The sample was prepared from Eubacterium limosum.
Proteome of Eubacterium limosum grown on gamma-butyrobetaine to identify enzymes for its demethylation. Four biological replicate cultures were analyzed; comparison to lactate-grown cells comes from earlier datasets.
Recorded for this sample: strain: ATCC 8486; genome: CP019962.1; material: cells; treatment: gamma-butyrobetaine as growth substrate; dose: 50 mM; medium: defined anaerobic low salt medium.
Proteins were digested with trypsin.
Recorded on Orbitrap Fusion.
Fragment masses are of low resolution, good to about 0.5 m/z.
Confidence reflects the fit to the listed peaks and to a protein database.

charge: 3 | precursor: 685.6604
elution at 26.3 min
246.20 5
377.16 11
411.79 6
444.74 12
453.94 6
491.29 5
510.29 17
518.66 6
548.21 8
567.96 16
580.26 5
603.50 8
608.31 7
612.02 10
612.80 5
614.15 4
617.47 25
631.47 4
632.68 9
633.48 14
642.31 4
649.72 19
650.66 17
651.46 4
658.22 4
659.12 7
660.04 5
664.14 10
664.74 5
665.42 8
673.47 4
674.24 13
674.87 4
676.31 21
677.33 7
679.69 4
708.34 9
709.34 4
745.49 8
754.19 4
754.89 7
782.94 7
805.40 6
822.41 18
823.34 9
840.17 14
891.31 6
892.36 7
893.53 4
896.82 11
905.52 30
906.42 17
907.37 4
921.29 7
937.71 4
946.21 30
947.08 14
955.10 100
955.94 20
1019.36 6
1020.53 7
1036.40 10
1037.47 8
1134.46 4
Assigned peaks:
m/z 246.20: y2
m/z 377.16: y3
m/z 411.79: y7++
m/z 444.74: b9-H2O++
m/z 453.94: b9++
m/z 491.29: y4
m/z 510.29: b10++
m/z 518.66: y9++
m/z 548.21: y5
m/z 567.96: b11++
m/z 608.31: b12-H2O++
m/z 617.47: b12++
m/z 642.31: b7
m/z 665.42: b13-H2O++
m/z 674.24: b13++
m/z 708.34: y6
m/z 709.34: y6 isotope
m/z 782.94: b15++
m/z 805.40: y7-NH3
m/z 822.41: y7
m/z 823.34: y7 isotope
m/z 840.17: b16++
m/z 905.52: b17++
m/z 955.10: b18++
m/z 1036.40: y9
m/z 1037.47: y9 isotope
m/z 1134.46: b11
Assignment: KQADAGATYIDVNC[+57.0215]GNMVK
ID confidence: 0.99
Other contenders: none
Chemical formula: C85H139N25O30S2
Theoretical neutral mass: 2053.9561 Da
Precursor error: +1.6 ppm
Explained intensity: 53%
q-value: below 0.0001
Precursor neutral mass: 2053.959 Da